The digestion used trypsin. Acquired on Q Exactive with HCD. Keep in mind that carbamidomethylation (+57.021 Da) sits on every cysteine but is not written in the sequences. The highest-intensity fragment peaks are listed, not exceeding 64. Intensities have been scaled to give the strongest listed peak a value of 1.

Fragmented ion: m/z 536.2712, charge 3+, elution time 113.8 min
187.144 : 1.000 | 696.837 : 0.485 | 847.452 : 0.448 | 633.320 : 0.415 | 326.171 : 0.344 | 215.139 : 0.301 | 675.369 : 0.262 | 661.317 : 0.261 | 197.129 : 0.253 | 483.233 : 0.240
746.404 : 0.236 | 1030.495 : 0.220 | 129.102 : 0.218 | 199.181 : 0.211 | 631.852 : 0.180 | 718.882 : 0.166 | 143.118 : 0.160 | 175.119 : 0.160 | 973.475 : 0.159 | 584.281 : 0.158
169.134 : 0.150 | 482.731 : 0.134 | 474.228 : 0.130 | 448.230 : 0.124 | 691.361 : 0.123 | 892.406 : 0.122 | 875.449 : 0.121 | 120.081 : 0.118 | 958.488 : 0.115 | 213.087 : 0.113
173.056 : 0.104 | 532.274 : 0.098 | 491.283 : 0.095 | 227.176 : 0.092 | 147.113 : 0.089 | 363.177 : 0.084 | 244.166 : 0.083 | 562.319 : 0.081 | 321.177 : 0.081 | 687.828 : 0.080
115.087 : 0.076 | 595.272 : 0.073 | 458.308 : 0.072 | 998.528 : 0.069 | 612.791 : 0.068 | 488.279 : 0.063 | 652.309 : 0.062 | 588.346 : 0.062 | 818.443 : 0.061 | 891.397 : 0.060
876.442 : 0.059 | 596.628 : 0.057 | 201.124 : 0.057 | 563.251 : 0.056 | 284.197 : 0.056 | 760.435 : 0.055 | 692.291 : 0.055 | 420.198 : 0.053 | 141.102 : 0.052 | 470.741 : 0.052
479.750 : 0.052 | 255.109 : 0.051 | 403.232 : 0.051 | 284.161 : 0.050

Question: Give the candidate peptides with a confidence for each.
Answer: TIAPGHGPAIEDSWR
Probability: 99%

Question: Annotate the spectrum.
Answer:
187.14	a2+
696.84	y13++
215.14	b2+
661.32	y12++
197.13	b2-H2O+
1030.50	y9+
175.12	y1+
973.48	y8+
584.28	y10++
448.23	y3+
363.18	int APGH
687.83	y13-H2O++
612.79	y11++
652.31	y12-H2O++
563.25	y4+

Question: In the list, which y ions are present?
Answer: y1, y3, y4, y8, y9, y10, y11, y12 and y13.

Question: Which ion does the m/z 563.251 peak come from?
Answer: Ion: y4+. m/z: 563.251. Corresponds to the last 4 residues (DSWR), charge 1+.

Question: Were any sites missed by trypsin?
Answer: It has none.

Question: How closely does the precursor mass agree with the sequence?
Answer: Error +1.1 ppm vs. calculated m/z 536.2706.